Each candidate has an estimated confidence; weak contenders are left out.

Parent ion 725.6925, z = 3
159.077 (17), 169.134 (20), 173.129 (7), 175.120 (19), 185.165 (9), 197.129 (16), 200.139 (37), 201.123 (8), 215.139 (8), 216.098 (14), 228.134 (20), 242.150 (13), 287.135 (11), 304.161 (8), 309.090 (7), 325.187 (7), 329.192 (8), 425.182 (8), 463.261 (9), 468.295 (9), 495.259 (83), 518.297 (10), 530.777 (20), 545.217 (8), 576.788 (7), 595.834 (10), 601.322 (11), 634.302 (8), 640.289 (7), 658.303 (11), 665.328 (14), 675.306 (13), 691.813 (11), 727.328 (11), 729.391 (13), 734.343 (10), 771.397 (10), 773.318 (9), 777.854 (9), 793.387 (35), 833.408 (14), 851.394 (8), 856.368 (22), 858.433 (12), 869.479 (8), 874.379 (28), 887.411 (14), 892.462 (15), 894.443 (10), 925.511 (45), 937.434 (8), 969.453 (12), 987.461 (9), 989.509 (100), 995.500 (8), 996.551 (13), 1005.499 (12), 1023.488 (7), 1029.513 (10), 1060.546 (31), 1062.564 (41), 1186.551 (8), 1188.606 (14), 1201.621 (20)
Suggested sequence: SAGAEELDTLQAPVQM(ox)TLER
P(correct): 0.99
Mods: oxidation on M16; Formula: C90H151N25O35S; Calculated mass: 2174.0525 Da; Explained intensity: 68%; Backbone bonds with an ion: 15 of 19; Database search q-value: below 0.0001; Precursor neutral mass: 2174.056 Da; Order not shown by the fragments: S1-A2, D8-T9, T17-L18
Annotation: 175.120: y1; 304.161: y2; 518.297: y4; 665.328: y5; 793.387: y6; 892.462: y7; 989.509: y8; 495.259: y8++; 1060.546: y9; 530.777: y9++; 1188.606: y10; 159.077: b2; 216.098: b3; 287.135: b4; 545.217: b6; 658.303: b7; 874.379: b9; 987.461: b10; 1186.551: b12; 729.391: y6-CH4SO; 925.511: y8-CH4SO; 463.261: y8-CH4SO++; 996.551: y9-CH4SO; 640.289: b7-H2O; 856.368: b9-H2O; 969.453: b10-H2O; 169.134: int PV-CO; 197.129: int PV; 200.139: int VQ-CO; 215.139: int TL; 228.134: int VQ; 242.150: int LQ; 325.187: int PVQ

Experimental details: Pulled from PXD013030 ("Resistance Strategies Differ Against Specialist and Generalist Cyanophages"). Sample details: organism: Synechococcus; treatment: cyanophage infection. Proteins were proteolysed with trypsin. Spectra from Q Exactive, fragmentation method HCD.